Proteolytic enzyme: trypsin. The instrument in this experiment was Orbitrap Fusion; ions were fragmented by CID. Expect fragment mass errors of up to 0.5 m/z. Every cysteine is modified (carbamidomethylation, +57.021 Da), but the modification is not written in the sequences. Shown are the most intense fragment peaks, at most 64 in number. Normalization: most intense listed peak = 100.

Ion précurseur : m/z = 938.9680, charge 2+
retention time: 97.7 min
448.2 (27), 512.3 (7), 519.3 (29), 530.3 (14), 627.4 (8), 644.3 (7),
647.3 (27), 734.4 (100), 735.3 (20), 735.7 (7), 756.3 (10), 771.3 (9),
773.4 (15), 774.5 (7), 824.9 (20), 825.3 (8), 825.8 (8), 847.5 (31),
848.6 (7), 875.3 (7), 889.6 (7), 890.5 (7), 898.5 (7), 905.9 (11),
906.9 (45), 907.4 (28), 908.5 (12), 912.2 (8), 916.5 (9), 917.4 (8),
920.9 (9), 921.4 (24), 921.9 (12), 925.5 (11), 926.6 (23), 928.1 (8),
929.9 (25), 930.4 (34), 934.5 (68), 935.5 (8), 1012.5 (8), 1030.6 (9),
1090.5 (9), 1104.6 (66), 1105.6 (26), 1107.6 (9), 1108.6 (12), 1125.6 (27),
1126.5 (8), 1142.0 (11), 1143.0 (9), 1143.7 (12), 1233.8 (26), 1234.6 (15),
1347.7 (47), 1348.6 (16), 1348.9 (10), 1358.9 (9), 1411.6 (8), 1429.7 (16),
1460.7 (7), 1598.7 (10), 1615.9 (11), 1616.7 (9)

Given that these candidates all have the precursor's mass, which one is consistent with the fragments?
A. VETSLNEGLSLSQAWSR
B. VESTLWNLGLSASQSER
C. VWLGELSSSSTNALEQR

Answer: A (VETSLNEGLSLSQAWSR). Ion types: b and y; matched: 20 for A, 8 for B and 1 for C.

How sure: 0.99
Fragment matches:
734.4: y6
934.5: y8
1104.6: y10
1347.7: y12
930.4: p-18^2
847.5: y7
519.3: y4
448.2: y3
1125.6: b11-18
647.3: y5
1233.8: y11
1105.6: y10 M+1
926.6: b9-17
735.3: y6 M+1
824.9: y15^2
1348.6: y12 M+1
1429.7: b14
773.4: b7
530.3: b5
1143.7: b11
1615.9: b15
925.5: b9-18
1598.7: b15-17
756.3: b7-17
916.5: y8-18
1030.6: b10 or y9-17
1616.7: b15 M+1
1126.5: b11-18 M+1
1012.5: b10-18
935.5: y8 M+1
627.4: b6-17
889.6: y16^2
512.3: b5-18
644.3: b6
848.6: y7 M+1
1460.7: y13